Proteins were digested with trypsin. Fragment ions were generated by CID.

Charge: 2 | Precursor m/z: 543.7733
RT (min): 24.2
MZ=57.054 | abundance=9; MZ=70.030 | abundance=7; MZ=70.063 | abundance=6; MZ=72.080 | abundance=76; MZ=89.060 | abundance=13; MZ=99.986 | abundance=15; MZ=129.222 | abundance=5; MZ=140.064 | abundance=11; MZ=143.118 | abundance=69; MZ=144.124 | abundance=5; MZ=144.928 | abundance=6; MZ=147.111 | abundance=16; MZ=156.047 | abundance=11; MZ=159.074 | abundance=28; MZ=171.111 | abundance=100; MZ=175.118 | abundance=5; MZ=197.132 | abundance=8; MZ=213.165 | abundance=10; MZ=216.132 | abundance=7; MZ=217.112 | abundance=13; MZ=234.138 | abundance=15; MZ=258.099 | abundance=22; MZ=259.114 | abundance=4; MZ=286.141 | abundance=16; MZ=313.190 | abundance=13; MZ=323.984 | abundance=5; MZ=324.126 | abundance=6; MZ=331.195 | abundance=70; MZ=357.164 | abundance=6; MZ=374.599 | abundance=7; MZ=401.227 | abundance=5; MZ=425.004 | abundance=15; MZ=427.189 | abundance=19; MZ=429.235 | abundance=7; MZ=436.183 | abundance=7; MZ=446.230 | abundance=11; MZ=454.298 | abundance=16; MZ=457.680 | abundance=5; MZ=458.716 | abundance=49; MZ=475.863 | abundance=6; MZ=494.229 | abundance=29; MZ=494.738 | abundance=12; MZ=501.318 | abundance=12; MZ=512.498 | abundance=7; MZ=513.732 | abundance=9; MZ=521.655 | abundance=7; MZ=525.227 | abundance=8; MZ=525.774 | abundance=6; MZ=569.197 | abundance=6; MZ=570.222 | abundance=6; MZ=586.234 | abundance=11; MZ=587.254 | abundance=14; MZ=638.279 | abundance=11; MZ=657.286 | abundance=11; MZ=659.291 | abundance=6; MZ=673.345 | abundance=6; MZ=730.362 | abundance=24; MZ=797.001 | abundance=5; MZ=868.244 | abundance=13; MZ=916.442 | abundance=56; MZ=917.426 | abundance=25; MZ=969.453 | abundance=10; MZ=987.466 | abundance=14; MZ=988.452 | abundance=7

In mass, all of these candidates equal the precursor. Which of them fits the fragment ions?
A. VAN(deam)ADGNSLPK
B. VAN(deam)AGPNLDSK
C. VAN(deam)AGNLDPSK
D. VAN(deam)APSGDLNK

VAN(deam)AGNLDPSK, choice C. Counting the matched b and y ions gives 7 for A, 8 for B, 10 for C and 7 for D.

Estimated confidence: confident, 99%
Annotated peaks: 171.111 b2+; 72.080 imm(V); 331.195 y3+; 143.118 a2+; 916.442 y9+; 458.716 y9++; 494.229 y10++; 730.362 y7+; 147.111 y1+; 286.141 b3+; 234.138 y2+; 987.466 y10+; 313.190 y3-H2O+; 217.112 y2-NH3+; 446.230 y4+; 969.453 y10-H2O+; 216.132 y2-H2O+; 70.063 imm(P); 673.345 y6+